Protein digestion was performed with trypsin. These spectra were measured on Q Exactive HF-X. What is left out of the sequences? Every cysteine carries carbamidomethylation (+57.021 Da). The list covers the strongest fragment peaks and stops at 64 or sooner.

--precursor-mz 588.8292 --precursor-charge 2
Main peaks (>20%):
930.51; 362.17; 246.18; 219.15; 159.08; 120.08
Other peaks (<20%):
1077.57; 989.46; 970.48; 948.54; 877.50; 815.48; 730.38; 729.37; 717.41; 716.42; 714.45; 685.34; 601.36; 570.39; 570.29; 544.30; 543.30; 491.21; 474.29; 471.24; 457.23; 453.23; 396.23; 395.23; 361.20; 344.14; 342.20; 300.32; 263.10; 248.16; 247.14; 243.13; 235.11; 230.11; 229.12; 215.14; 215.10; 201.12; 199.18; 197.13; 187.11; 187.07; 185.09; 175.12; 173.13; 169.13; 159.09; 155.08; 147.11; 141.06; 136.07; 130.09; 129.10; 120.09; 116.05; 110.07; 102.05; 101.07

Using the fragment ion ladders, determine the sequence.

Precursor: m/z 588.8292; charge: 2+; neutral mass: 1175.644 Da.

Starting from water plus a proton (19.018), the y series reads from the C-terminus:
y1 147.11: +128.09 = K
y2 246.18: +99.07 = V
y3 361.20: +115.02 = D
y4 474.29: +113.09 = L/I
y6 716.42: +242.13 = possibly E + L/I, or K + N
y7 815.48: +99.06 = V
y8 930.51: +115.03 = D
y9 1077.57: +147.06 = F
Intact peptide (MH+) less the final y ion: 99.08 = V

b series | from N-terminus | start H+ (1.007):
b2 247.14: +246.13 = possibly F + V
b3 362.17: +115.03 = D

Partial sequence: VFDV[242.13 Da]LDVK. Any L could be I.

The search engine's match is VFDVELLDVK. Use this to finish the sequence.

The gap of 242.13 is EL, calculated 242.127.
Peptide mass: 1175.644 Da (calculated).

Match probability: 99%
Fragment ions: y1+ (147.11), y2+ (246.18), y3+ (361.20), y4+ (474.29), y6+ (716.42), y7+ (815.48), y8+ (930.51), y9+ (1077.57), b2+ (247.14), b3+ (362.17), y1-H2O+ (129.10), y1-NH3+ (130.09), b6-H2O+ (685.34), a2+ (219.15), internal DV-CO (187.11), internal VE-CO (201.12), internal DV (215.10), internal EL-CO (215.14), internal VE (229.12), internal FD-CO (235.11), internal EL (243.13), internal FD (263.10), internal VEL (342.20), internal DVE (344.14), internal DVEL (457.23), internal ELLD (471.24), internal FDVE (491.21), imm(E) (102.05), imm(F) (120.08)